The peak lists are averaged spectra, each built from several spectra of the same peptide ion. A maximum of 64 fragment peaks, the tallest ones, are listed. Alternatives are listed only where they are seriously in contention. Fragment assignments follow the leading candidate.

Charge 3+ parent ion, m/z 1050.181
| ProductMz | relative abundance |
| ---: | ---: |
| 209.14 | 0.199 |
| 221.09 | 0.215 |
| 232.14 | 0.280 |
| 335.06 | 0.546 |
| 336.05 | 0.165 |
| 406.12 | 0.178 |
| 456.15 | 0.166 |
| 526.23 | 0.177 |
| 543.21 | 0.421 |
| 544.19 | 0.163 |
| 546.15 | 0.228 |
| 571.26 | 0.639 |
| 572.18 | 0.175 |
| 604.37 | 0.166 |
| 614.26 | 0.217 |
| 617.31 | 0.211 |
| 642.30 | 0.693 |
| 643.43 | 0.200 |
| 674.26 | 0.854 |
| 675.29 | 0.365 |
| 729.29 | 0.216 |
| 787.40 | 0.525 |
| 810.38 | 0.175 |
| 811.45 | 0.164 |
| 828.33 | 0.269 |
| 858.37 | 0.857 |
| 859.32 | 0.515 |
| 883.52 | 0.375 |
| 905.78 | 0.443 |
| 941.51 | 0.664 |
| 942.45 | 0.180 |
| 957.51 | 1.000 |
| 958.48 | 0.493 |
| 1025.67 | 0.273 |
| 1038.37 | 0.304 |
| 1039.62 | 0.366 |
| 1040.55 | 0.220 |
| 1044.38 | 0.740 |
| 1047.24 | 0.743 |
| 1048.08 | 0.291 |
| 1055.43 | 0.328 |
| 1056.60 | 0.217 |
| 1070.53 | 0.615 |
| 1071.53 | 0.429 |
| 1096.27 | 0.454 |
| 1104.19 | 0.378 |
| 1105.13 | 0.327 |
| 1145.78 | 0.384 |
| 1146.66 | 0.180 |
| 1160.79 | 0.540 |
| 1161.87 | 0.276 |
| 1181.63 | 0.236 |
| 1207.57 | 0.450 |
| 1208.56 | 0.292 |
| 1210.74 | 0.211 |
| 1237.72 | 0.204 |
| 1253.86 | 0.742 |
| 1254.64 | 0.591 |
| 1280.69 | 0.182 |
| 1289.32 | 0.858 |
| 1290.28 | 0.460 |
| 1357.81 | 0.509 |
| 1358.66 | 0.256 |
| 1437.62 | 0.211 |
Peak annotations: 232.14 y2 | 546.15 y6 | 617.31 y7 | 674.26 y8 | 787.40 y9 | 858.37 y10 | 957.51 y11 | 1070.53 y12 | 1207.57 y13 | 604.37 y13^2+ | 1437.62 y15 | 883.52 y18^2+ | 1047.24 y21^2+ | 1160.79 y23^2+ | 1210.74 y24^2+ | 1253.86 y25^2+ | 905.78 y27^3+ | 221.09 b2 | 335.06 b3 | 571.26 b5 | 642.30 b6 | 729.29 b7 | 828.33 b8 | 1181.63 b22^2+ | 1280.69 y26-H2O^2+ | 614.26 a6 | 810.38 b8-H2O or y17-H2O^2+ | 1044.38 precursor-H2O^3+ | 572.18 b5 isotope | 643.43 b6 isotope | 675.29 y8 isotope | 859.32 y10 isotope | 958.48 y11 isotope | 1071.53 y12 isotope | 1208.56 y13 isotope
First choice: GYNVHASVLN[Deamidated]PDDKAETEHLVALGAGAGEGR
ID confidence: very high, 99%
Theoretical neutral mass: 3147.5221 Da | Intensity explained: 62%

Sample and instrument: The origin of the sample is Zea mays. The technique used to fragment the peptides was HCD. MS2 resolution: low (0.5 m/z tolerance).